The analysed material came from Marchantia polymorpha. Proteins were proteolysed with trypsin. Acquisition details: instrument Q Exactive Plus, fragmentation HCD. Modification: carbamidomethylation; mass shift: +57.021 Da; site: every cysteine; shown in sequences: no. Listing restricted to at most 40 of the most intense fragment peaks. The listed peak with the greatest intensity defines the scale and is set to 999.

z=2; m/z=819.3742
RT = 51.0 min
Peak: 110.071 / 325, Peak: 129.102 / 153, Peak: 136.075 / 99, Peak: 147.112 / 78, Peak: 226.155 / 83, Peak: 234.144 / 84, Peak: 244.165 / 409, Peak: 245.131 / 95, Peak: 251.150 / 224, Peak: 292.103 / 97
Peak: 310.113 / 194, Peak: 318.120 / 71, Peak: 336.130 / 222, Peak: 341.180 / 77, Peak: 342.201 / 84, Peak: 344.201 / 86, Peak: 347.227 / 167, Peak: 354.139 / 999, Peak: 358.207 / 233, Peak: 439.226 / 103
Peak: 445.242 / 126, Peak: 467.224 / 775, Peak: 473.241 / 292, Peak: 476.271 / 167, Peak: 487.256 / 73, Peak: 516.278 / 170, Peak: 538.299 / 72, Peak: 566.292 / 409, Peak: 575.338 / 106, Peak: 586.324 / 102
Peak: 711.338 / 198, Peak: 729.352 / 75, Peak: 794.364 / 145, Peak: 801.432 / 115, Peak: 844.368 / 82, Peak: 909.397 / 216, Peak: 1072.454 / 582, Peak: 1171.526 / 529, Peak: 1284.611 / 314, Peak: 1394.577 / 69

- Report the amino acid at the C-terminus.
  Lysine [K].

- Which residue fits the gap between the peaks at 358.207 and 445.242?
  The gap amounts to 87.035; the matching residue is serine (S) at residue mass 87.032.

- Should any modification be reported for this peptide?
  No modification to report.

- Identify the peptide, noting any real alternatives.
  DTHLVYDYDASNPK - confident

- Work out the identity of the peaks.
  147.11 (y1 +K), 244.17 (y2 +P), 358.21 (y3 +N), 445.24 (y4 +S), 516.28 (y5 +A), 794.36 (y7 +YD), 909.40 (y8 +D), 1072.45 (y9 +Y), 1171.53 (y10 +V), 1284.61 (y11 +L), 711.34 (y12 2+ +H), 354.14 (b3 +DTH), 467.22 (b4 +L), 566.29 (b5 +V), 729.35 (b6 +Y), 1394.58 (b12), 129.10 (y1-H2O), 226.16 (y2-H2O), 341.18 (y3-NH3), 336.13 (b3-H2O), 439.23 (a4), 538.30 (a5), 251.15 (HL internal), 110.07 (immonium H), 136.08 (immonium Y)

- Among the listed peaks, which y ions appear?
  y1, y2, y3, y4, y5, y7, y8, y9, y10, y11 and y12.

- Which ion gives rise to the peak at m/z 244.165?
  m/z 244.165 is y2: the last 2 residues (PK), charge 1+.

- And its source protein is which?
  Phenol acid carboxylase (Mp_7g01590, A0AAF6BV34), residues 24 to 37.

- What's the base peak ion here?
  Ion b3 is the peak at m/z 354.139: the first 3 residues (DTH), charge 1+.